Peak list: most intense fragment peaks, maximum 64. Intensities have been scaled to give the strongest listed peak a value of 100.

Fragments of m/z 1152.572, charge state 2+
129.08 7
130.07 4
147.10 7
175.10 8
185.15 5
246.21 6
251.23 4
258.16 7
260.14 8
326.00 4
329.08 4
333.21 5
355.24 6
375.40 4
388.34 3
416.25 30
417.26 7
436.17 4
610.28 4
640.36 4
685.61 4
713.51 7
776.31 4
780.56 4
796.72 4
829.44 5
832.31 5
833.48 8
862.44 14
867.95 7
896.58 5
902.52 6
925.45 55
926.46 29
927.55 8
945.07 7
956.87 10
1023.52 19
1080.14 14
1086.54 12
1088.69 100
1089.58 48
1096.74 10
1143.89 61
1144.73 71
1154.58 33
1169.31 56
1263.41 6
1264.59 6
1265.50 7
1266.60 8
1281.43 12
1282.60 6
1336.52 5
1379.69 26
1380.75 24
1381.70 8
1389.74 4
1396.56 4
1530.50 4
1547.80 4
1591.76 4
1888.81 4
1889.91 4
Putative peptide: MQRPSLPDLSRPNTTSSTGMK, confident
Modified residues: none; Chemical formula: C94H162N30O33S2; Protein match: WAS/WASL-interacting protein family member 2 (WIPF2, Q8TF74); Measured neutral mass: 2303.129 Da; Order taken from the database: M1-R3, S5-L6, P7-D8, S10-R11, N13-T15, T18-M20
Assignments: y1-H2O 129.08 | y1 147.10 | a3 388.34 | b3 416.25 | b3 isotope 417.26 | y4 436.17 | y6 610.28 | b6 713.51 | y17++ 896.58 | b8 925.45 | y9 926.46 | y9 isotope 927.55 | y18++ 945.07 | y10 1023.52 | precursor-H2O++ 1143.89 | y12 1266.60 | y13 1379.69 | y13 isotope 1380.75 | y15 1591.76

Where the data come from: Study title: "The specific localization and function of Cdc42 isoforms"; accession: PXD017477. This one is from Homo sapiens. Conditions of this sample: strain: HEK; material: cell lysate; extract: GFP-Trap immunoprecipitation, on-bead trypsin/LysC digest; time: 2 days after transfection. Protein cleavage by trypsin. The peptide ions were fragmented by HCD; the mass spectrometer was Orbitrap Fusion. Expect fragment mass errors of up to 0.5 m/z.